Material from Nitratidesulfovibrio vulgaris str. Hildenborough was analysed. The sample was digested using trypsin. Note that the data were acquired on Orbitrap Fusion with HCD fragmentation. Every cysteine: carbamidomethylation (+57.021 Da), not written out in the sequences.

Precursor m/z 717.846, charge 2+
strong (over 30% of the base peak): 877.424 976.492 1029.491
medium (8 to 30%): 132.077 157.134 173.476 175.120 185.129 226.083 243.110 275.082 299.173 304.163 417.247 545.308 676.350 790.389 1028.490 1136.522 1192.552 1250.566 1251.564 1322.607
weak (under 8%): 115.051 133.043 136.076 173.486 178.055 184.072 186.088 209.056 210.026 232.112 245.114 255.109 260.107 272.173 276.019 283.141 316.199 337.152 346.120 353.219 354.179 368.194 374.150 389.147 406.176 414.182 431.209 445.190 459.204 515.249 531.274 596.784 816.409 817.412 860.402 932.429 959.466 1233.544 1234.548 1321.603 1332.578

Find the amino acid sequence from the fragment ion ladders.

Precursor (2+) at m/z 717.846: neutral mass 1433.677 Da.

The y series is read from the C-terminus and starts from water plus a proton (19.018):
y1 175.120: +156.102 = R
y2 304.163: +129.043 = E
y3 417.247: +113.084 = L/I
y4 545.308: +128.061 = Q
y5 676.350: +131.042 = M
y6 790.389: +114.039 = N
y7 877.424: +87.035 = S
y8 976.492: +99.068 = V
y9 1136.522: +160.030 = C(+57.02)
y10 1250.566: +114.044 = N
y11 1321.603: +71.037 = A
Going from the last y ion to the whole peptide (MH+): 113.08 = L/I

b-ion ladder, read starting at the N-terminus, from a single proton (1.007):
b2 185.129: +184.122 = tentatively A + L/I, order unknown
b3 299.173: +114.044 = N
b4 459.204: +160.031 = C(+57.02)

IANCVSNMQLER, calculated mass 1433.676 Da, is the peptide that was matched. These steps cannot tell L from I.

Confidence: confident, 99%
Fragment annotation:
* 133.043 = imm C(cam)
* 157.134 = a2
* 175.120 = y1
* 185.129 = b2
* 186.088 = internal AN
* 232.112 = internal CV-CO
* 260.107 = internal CV
* 275.082 = internal NC
* 299.173 = b3
* 304.163 = y2
* 346.120 = internal ANC
* 374.150 = internal NCV
* 417.247 = y3
* 431.209 = a4
* 445.190 = internal ANCV
* 459.204 = b4
* 545.308 = y4
* 676.350 = y5
* 790.389 = y6
* 860.402 = y7-NH3
* 877.424 = y7
* 959.466 = y8-NH3
* 976.492 = y8
* 1136.522 = y9
* 1233.544 = y10-NH3
* 1234.548 = y10-NH3 isotope
* 1250.566 = y10
* 1251.564 = y10 isotope
* 1321.603 = y11